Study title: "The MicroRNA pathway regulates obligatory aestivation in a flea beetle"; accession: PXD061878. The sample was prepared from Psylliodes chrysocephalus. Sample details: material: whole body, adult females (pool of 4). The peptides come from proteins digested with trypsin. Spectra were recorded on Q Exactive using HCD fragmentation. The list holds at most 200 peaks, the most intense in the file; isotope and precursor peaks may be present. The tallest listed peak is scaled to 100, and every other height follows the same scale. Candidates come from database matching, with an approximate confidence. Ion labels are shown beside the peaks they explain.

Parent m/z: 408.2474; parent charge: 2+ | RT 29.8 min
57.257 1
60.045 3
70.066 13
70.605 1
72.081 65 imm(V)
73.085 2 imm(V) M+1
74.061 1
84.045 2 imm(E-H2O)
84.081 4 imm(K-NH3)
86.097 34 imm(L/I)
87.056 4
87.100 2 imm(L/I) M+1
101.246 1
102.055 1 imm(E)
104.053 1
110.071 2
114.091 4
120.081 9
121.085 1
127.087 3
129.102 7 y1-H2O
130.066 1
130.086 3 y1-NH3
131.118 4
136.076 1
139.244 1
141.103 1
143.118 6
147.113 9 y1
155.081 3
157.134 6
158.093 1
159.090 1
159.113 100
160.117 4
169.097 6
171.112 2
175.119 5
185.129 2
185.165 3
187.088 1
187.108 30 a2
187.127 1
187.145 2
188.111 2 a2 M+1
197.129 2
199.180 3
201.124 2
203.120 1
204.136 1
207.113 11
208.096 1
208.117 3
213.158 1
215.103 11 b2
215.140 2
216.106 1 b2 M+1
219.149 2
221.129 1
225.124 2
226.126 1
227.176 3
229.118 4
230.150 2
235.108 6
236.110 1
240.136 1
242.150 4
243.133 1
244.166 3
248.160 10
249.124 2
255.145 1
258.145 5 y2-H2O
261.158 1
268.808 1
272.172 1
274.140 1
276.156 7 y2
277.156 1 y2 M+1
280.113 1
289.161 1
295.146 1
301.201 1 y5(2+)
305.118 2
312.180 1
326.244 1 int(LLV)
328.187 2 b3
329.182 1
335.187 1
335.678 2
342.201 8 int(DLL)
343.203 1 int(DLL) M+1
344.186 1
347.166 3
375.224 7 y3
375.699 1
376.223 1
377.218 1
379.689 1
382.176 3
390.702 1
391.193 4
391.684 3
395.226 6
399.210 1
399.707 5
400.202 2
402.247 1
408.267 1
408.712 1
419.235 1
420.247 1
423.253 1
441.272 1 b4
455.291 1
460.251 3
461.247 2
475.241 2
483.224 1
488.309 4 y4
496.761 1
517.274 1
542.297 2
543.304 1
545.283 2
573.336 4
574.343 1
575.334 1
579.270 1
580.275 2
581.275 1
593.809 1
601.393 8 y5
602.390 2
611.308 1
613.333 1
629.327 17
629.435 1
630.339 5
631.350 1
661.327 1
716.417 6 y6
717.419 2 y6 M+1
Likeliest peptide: VDLLVEK
Assignment confidence: 0.99
Next best: none found
Matched intensity: 38%; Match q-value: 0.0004